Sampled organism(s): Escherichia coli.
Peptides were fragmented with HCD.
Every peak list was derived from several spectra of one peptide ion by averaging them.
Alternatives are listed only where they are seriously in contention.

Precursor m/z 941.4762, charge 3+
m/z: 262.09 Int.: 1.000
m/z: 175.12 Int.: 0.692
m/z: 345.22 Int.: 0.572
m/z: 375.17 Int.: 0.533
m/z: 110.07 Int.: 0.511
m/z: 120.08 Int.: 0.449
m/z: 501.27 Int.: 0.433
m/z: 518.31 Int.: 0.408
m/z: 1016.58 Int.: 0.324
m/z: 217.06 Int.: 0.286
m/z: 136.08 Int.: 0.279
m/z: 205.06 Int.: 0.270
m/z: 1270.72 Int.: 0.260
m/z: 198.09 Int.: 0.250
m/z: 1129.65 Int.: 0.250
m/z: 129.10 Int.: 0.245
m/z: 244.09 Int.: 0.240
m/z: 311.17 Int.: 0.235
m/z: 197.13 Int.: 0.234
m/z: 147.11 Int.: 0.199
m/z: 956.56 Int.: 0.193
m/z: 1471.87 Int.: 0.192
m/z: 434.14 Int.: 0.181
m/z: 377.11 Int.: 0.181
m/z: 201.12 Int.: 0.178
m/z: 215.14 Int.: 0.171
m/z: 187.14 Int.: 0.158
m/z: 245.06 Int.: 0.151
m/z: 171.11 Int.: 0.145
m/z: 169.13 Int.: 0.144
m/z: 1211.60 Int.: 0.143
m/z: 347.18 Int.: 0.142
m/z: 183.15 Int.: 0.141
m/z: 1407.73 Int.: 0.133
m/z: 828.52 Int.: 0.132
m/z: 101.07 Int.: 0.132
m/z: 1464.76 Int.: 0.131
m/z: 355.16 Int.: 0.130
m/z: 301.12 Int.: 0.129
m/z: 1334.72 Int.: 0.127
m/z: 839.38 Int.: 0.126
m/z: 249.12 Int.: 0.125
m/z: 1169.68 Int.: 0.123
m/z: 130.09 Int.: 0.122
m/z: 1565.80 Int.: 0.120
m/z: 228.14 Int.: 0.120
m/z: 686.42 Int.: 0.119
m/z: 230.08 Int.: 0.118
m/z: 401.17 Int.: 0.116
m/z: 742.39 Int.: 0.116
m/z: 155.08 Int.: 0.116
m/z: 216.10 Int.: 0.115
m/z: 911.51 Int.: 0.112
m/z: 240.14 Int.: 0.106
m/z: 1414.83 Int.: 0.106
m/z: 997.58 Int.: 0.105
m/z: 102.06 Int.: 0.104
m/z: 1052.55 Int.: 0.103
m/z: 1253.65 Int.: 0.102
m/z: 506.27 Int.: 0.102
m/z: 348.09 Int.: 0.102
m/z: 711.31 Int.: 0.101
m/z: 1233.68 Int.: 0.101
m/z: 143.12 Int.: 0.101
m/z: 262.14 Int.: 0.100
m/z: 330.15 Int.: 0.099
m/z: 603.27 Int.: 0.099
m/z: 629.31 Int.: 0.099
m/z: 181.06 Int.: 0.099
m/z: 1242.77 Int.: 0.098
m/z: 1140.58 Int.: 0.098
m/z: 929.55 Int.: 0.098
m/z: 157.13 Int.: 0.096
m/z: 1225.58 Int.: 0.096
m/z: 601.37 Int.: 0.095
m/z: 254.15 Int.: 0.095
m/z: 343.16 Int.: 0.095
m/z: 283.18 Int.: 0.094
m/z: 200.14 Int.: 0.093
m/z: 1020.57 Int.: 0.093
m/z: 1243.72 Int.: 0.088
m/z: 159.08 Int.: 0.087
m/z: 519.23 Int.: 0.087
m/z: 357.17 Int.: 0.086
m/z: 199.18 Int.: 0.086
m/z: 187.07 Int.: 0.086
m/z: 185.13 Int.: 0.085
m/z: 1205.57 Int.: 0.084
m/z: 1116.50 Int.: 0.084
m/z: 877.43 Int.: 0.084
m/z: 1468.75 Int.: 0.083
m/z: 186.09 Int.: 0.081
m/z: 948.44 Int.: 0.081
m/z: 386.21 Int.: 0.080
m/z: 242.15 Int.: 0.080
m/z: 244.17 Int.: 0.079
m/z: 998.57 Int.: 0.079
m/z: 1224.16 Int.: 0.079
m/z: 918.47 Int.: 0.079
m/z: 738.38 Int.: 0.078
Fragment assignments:
  175.12 y1
  345.22 y3
  686.42 y6
  828.52 y8
  929.55 y9
  1016.58 y10
  1129.65 y11
  1242.77 y12
  1414.83 y14
  1471.87 y15
  1052.55 y20++
  1224.16 y23++
  911.51 y9-H2O
  998.57 y10-H2O
  245.06 b2-H2O
  839.38 b7-NH3
  711.31 internal PVFHDD
  101.07 immonium Q
  110.07 immonium H
  120.08 immonium F
Top hit: M(+15.99)N(+0.98)IPVFHDDQHGTAIISTAAILN(+0.98)GLR
Confidence: low
Close rivals: M(+15.99)NIPVFHDDQ(+0.98)HGTAIISTAAILN(+0.98)GLR (very low)
Protein match: NADP-dependent malic enzyme (maeB, P76558)